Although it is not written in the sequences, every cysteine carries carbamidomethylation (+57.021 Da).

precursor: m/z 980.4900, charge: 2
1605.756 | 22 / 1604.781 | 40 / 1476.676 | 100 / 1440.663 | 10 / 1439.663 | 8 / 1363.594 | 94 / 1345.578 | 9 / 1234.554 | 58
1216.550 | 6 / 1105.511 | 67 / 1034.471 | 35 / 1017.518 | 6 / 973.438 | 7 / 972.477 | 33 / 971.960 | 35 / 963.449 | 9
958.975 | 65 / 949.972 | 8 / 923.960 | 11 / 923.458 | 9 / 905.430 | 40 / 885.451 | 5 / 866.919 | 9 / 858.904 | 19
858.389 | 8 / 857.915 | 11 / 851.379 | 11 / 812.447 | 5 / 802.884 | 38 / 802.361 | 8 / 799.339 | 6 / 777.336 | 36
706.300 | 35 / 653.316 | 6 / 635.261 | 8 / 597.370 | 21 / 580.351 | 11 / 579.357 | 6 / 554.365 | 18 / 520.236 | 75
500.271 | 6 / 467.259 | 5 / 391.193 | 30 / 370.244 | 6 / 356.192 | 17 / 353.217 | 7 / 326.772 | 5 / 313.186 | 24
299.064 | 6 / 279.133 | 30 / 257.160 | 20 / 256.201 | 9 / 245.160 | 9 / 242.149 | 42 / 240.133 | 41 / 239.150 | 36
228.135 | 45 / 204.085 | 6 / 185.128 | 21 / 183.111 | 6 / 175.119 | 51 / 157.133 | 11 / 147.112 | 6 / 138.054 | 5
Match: (carb)-ALQKLEEAEKAADESER
Reliability: strong, 90%
Chemical formula: C80H134N24O33; Monoisotopic mass: 1958.9545 Da; Precursor mass error: +5.6 ppm; Explained intensity: 64%; Cleavages seen: 15 of 16; Precursor neutral mass: 1958.965 Da; Order taken from the database: S15-E16
Assignments:
1605.756 | 22 ? / 1604.781 | 40 y14 / 1476.676 | 100 y13 / 1440.663 | 10 ? / 1439.663 | 8 ? / 1363.594 | 94 y12 / 1345.578 | 9 y12-18 / 1234.554 | 58 y11
1216.550 | 6 y11-18 / 1105.511 | 67 y10 / 1034.471 | 35 y9 / 1017.518 | 6 ? / 973.438 | 7 ? / 972.477 | 33 ? / 971.960 | 35 ? / 963.449 | 9 ?
958.975 | 65 ? / 949.972 | 8 ? / 923.960 | 11 y16^2+ M+1 / 923.458 | 9 y16^2+ / 905.430 | 40 y8 / 885.451 | 5 ? / 866.919 | 9 y15^2+ / 858.904 | 19 ?
858.389 | 8 ? / 857.915 | 11 y15-18^2+ / 851.379 | 11 ? / 812.447 | 5 ? / 802.884 | 38 y14^2+ / 802.361 | 8 ? / 799.339 | 6 ? / 777.336 | 36 y7
706.300 | 35 y6 / 653.316 | 6 ? / 635.261 | 8 y5 / 597.370 | 21 b5 / 580.351 | 11 ? / 579.357 | 6 b5-18 / 554.365 | 18 ? / 520.236 | 75 y4
500.271 | 6 int(KLEE) / 467.259 | 5 b4-17 / 391.193 | 30 y3 / 370.244 | 6 int(LQK) / 356.192 | 17 b3 / 353.217 | 7 ? / 326.772 | 5 ? / 313.186 | 24 ?
299.064 | 6 ? / 279.133 | 30 ? / 257.160 | 20 int(QK) / 256.201 | 9 ? / 245.160 | 9 ? / 242.149 | 42 int(LQ) / 240.133 | 41 ? / 239.150 | 36 ?
228.135 | 45 b2 / 204.085 | 6 ? / 185.128 | 21 ? / 183.111 | 6 ? / 175.119 | 51 y1 / 157.133 | 11 ? / 147.112 | 6 ? / 138.054 | 5 ?

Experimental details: The sample under study is from Homo sapiens. Recorded for this sample: material: lung tissue; clinical group: lung squamous cell carcinoma tumor; method: label-free LC-MS/MS, Q Exactive, basic reversed-phase fractionation; fraction: bRPLC fraction 12. The fragments were produced by HCD.